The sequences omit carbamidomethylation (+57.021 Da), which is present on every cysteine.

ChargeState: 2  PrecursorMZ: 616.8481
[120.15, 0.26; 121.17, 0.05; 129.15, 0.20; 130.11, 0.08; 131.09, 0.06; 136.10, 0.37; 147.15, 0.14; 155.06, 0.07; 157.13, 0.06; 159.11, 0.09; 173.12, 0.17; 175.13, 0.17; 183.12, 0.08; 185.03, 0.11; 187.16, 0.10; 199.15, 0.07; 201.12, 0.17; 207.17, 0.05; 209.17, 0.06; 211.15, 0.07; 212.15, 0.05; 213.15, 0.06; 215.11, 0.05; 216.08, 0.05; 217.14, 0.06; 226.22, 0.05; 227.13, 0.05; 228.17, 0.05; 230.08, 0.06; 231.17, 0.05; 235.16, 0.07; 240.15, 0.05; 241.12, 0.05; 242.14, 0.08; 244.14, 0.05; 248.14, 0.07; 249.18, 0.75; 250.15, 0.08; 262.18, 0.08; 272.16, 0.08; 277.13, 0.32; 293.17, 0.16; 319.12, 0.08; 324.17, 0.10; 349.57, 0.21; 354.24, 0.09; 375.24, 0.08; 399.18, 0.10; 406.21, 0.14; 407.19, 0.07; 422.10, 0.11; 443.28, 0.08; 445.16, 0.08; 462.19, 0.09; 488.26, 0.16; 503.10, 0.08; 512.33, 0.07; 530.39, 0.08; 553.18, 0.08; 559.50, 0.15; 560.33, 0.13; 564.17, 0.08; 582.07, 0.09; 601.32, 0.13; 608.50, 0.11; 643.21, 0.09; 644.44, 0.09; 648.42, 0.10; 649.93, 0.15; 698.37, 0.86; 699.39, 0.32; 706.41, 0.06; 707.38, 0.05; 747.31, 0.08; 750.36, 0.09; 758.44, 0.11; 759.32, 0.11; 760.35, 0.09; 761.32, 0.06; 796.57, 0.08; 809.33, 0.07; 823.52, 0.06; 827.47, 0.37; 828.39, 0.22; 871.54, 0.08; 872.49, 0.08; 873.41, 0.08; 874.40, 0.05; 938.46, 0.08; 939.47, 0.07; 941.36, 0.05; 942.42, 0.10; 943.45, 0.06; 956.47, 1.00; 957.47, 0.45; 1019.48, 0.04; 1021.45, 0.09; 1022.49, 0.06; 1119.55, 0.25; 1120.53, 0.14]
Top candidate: IYEEPIILSR
ID confidence: high, 99%
Molecular formula: C57H93N13O17
Calculated monoisotopic mass: 1231.6812 Da
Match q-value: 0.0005
Species: Homo sapiens
Residues the ladder does not order: none
Identified fragments:
- immonium Y, 136.10
- y1-H2O+, 157.13
- y1+, 175.13
- y2-H2O+, 244.14
- a2+, 249.18
- y2+, 262.18
- b2+, 277.13
- y3+, 375.24
- b3+, 406.21
- y4+, 488.26
- y5+, 601.32
- y6+, 698.37
- y6+ iso1, 699.39
- y7+, 827.47
- y7+ iso1, 828.39
- y8-H2O+, 938.46
- y8+, 956.47
- y8+ iso1, 957.47
- y9+, 1119.55
- y9+ iso1, 1120.53

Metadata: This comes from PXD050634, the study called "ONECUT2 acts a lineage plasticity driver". Species: Homo sapiens. Recorded for this sample: treatment: Myc-Trap pull-down (bait ONECUT2-myc); extract: Myc-Trap immunoprecipitate, in-gel tryptic digest. The protein sample was treated with trypsin for digestion. Source instrument: Orbitrap Fusion Lumos. Fragment tolerance: 0.5 m/z.